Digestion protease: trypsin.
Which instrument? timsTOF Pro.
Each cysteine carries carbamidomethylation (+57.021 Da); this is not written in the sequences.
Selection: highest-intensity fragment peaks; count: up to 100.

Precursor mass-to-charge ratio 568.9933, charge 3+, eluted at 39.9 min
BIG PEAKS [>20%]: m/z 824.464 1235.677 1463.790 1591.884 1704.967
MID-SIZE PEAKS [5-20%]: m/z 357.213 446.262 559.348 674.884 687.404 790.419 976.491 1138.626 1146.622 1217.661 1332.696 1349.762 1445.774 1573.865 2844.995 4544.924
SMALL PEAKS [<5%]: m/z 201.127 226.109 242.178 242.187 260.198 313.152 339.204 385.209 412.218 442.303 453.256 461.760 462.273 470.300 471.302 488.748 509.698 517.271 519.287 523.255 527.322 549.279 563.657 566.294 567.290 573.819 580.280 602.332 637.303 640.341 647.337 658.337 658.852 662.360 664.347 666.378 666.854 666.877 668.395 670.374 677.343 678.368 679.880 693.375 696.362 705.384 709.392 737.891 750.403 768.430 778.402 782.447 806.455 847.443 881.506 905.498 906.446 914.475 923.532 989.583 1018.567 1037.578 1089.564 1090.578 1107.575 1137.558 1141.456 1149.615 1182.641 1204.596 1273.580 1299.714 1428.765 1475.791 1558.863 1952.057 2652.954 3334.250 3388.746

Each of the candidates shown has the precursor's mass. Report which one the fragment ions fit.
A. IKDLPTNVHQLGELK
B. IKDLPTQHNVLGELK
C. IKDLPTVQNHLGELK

It is A, IKDLPTNVHQLGELK.

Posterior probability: 99%
Annotation: y(2) (260.20) | y(4) (446.26) | y(5) (559.35) | y(6) (687.40) | y(7) (824.46) | y(8) (923.53) | y(8)^2 (462.27) | y(9) (1037.58) | y(9)^2 (519.29) | y(10) (1138.63) | y(11) (1235.68) | y(12)^2 (674.88) | y(13) (1463.79) | y(14) (1591.88) | b(2) (242.19) | b(3) (357.21) | b(4) (470.30) | b(6) (668.40) | b(7) (782.45) | b(8) (881.51) | b(9) (1018.57) | b(10) (1146.62) | b(10)^2 (573.82) | b(13) (1445.77) | b(14) (1558.86) | y(6)-NH3 (670.37) | y(7)-H2O (806.46) | y(11)-H2O (1217.66) | y(12)-NH3^2 (666.38) | y(14)-H2O (1573.87) | b(3)-H2O (339.20) | b(12)-NH3 (1299.71) | b(13)-NH3 (1428.77) | a(4) (442.30) | precursor (1704.97) | int PTN (313.15) | int PTNV (412.22) | int PTNVH (549.28) | int PTNVHQ (677.34) | y(12)-NH3^2 isotope (666.88)